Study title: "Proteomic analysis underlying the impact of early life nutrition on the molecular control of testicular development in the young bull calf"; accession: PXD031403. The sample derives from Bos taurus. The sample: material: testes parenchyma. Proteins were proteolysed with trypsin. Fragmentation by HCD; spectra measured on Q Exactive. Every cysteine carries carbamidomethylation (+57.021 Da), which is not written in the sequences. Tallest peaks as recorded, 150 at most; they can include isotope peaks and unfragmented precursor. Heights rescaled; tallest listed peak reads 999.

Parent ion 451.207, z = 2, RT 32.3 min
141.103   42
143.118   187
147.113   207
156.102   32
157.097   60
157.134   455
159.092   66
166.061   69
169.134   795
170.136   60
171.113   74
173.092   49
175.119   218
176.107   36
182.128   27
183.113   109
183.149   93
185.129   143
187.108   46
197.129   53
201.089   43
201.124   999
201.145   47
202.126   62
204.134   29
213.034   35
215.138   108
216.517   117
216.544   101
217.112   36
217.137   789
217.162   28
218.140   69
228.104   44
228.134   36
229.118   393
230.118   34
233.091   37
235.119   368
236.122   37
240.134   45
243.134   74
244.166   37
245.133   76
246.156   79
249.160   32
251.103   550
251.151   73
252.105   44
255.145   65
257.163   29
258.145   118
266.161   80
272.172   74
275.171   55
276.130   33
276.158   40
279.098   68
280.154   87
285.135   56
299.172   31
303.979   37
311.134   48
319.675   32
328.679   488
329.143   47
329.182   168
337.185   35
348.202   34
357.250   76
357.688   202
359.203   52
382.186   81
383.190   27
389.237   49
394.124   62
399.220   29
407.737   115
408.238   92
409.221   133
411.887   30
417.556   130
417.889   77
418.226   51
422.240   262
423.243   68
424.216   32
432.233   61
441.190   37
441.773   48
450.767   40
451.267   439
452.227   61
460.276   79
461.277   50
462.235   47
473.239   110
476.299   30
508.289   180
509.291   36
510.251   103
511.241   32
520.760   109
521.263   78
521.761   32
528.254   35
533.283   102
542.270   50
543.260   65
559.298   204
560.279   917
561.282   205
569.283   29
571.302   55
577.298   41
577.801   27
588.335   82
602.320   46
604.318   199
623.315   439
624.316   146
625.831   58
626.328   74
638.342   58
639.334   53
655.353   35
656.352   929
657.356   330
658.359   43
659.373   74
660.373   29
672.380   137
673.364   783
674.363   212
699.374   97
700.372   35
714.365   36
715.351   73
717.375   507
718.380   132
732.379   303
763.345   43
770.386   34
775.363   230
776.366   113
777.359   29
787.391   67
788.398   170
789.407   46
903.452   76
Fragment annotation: y1 at 175.119; y2 at 246.156; y3 at 409.221; y4 at 508.289; y5 at 623.315; b2 at 279.098; b3 at 394.124; a2 at 251.103; a2 isotope at 252.105; y4 isotope at 509.291; y5 isotope at 624.316
Putative IDs:
* DYDVYAR | very likely
Modified residues: none; Molecular formula: C40H56N10O14; Matched intensity: 10%; Cleavages seen: 5 of 6; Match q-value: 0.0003; Measured neutral mass: 900.399 Da